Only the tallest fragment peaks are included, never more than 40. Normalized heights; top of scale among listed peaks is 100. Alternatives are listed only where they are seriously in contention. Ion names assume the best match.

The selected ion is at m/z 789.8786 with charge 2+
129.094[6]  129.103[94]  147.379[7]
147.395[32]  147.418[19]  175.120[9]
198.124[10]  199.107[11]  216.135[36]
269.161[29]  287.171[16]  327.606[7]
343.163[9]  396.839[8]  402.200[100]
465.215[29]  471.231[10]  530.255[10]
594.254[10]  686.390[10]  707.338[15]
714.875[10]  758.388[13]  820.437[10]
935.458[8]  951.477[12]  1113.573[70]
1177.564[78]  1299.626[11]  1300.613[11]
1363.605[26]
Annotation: 465.22 [y(4)]; 594.25 [y(5)]; 707.34 [y(6)]; 820.44 [y(7)]; 951.48 [y(8)]; 1177.56 [y(10)]; 1363.61 [y(12)]; 216.14 [b(2)]; 287.17 [b(3)]; 402.20 [b(4)]; 129.10 [y(1)-H2O]; 530.26 [y(5)-CH4SO]; 1299.63 [y(12)-CH4SO]; 198.12 [b(2)-H2O]; 199.11 [b(2)-NH3]; 269.16 [b(3)-H2O]; 471.23 [internal PEML]
ID: SKADPEMLLEGNM(+15.99)K (99%)
Mass error: -0.2 ppm | Explained intensity: 70% | Cleavages seen: 8 of 13 | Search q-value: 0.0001 | Organism: Trichoplusia ni | Order not fixed by the main ion series: S1-K2, P5-E6, G11-K14

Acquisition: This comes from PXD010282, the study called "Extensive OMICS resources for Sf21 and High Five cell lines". Organisms in this study: Spodoptera frugiperda and Trichoplusia ni. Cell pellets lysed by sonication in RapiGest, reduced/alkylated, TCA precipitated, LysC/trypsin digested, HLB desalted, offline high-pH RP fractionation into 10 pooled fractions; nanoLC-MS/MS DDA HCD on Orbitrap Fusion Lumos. Experimental condition: strain: High Five; material: cells; extract: tryptic peptides, high pH reversed-phase prefractionated; method: MaxQuant Andromeda peak list, HCD FTMS. Protein digestion was performed with trypsin. Fragment peaks have been charge-reduced to 1+ wherever their charge could be determined.